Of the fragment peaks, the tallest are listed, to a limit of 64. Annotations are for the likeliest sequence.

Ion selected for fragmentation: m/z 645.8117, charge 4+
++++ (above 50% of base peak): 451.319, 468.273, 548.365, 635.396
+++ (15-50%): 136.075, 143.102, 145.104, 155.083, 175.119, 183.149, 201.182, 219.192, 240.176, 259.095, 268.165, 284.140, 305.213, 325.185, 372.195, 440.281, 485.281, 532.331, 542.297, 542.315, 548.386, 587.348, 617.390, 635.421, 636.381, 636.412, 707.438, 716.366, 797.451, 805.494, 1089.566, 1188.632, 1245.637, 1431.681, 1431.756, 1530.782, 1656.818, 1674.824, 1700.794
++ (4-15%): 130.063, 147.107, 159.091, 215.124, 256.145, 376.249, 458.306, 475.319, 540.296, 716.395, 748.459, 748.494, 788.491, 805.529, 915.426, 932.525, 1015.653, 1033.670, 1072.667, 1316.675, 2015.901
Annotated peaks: 175.119 y1 +R; 458.306 y4 +LLG; 587.348 y5 +E; 716.395 y6 +E; 1700.794 y14; 915.426 y15 2+ +E; 2015.901 y16 +W; 468.273 b1 +(+304.21)-Y; 440.281 a1; 136.075 immonium Y; 159.091 immonium W; 305.213 whole tag
ID: (+304.21)-YPWEGSDRDYQYEELLGR [90%]
PTMs: an iTRAQ 8-plex tag on the N-terminus
Calculated mass: 2579.2235 Da
Intensity explained: 18%
Backbone bonds with an ion: 8 of 17
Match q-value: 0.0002
Neutral mass: 2579.218 Da
Residues the ladder does not order: G5-Y12, L15-G17
Another precursor seems to contribute: (+304.21)-AVGHAGYEVGADVSGVVAGGAK(+304.21), 4+, precursor 645.61. Ions: 451.319 y1; 475.319 b2; 707.438 y5; 797.451 b6; 1089.566 b8; 1188.632 b9; 1530.782 b13

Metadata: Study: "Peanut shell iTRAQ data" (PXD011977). Taxon: Arachis hypogaea. Recorded for this sample: run type: fraction series; material: shell; extract: high-pH reversed-phase peptide fraction; itraq channels: mixed treatment conditions. Digest: trypsin. MS instrument: TripleTOF 5600.